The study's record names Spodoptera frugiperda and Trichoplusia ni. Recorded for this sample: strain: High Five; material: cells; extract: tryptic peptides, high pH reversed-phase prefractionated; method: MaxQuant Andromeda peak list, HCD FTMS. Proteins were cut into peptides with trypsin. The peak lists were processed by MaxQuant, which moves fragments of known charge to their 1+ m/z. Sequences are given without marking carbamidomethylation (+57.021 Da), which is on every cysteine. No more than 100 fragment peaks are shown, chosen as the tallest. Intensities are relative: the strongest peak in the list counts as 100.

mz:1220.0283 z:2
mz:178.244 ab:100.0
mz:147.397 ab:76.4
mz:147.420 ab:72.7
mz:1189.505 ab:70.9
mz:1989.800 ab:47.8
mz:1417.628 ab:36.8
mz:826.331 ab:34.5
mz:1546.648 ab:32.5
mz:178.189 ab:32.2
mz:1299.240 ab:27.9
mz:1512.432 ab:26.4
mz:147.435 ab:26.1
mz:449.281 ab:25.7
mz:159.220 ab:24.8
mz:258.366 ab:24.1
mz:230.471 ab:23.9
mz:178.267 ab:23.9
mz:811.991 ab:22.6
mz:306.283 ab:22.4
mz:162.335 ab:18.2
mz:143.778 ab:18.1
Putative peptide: LMNSDFNAEDLTYVETSSSCR
Assignment confidence: 60%
Ion assignments: 826.331 -> y7+, 1189.505 -> y10+, 1417.628 -> y12+, 1546.648 -> y13+